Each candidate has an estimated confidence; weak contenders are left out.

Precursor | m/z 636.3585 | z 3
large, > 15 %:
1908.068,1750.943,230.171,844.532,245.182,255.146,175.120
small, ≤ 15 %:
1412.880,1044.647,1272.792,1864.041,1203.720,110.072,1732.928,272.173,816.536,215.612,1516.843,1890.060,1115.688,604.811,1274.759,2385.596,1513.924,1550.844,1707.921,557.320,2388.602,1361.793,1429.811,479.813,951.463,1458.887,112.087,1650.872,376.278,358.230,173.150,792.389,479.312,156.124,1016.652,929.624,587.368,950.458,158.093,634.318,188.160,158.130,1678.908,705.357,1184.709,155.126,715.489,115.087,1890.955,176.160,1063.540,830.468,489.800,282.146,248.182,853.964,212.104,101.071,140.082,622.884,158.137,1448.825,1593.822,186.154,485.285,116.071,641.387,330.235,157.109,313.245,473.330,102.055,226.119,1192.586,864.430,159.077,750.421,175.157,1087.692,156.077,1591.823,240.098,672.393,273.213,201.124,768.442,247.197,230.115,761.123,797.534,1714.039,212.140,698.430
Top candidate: [TMT6plex]-QK[TMT6plex]ELSASASSSTPR
Match confidence: 0.99
Alternative assignments: none close
Calculated mass: 1906.0525 Da | Precursor error: +0.6 ppm | Intensity explained: 32% | Bonds covered: 10 of 13 | Protein: BICD family-like cargo adapter 2 (BICDL2, A1A5D9) | Organism: Homo sapiens | Neutral mass: 1906.054 Da | Residues the ladder does not order: S9-T12
Peak annotations: 230.171 = tag ion, 844.532 = b3, 255.146 = y2-NH3, 175.120 = y1, 1044.647 = b5, 272.173 = y2, 816.536 = a3, 1516.843 = b11-H2O, 1115.688 = b6, 1429.811 = b10-H2O, 479.813 = b4 2+ iso1, 112.087 = Imm-R-NH3, 358.230 = b1, 792.389 = y8, 479.312 = b4 2+, 1016.652 = a5, 950.458 = y10, 158.093 = y1-NH3, 634.318 = y6, 705.357 = y7, 1184.709 = b7-H2O, 715.489 = b2, 1063.540 = y11, 212.104 = int(ASA-H2O), 101.071 = Imm-Q, 330.235 = a1, 157.109 = y1-H2O, 102.055 = Imm-E, 1192.586 = y12, 1087.692 = a6, 230.115 = int(ASA)

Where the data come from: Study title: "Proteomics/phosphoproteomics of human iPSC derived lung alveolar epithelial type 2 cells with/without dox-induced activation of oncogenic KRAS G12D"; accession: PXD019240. This one is from Homo sapiens. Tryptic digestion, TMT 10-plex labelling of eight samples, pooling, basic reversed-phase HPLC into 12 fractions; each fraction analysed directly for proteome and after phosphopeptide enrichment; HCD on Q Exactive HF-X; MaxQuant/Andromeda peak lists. The sample: strain: iPSC line with NKX2-1 GFP and SFTPC tdTomato reporters; material: iPSC-derived alveolar epithelial type 2 cells; genotype: doxycycline-inducible KRAS G12D in AAVS1; extract: whole proteome; tmt mix: doxycycline vs vehicle. Protease for the digest: trypsin. Recorded on Q Exactive HF-X. These are deconvoluted peaks, so an ion of higher charge, the precursor included, can appear at its 1+ m/z.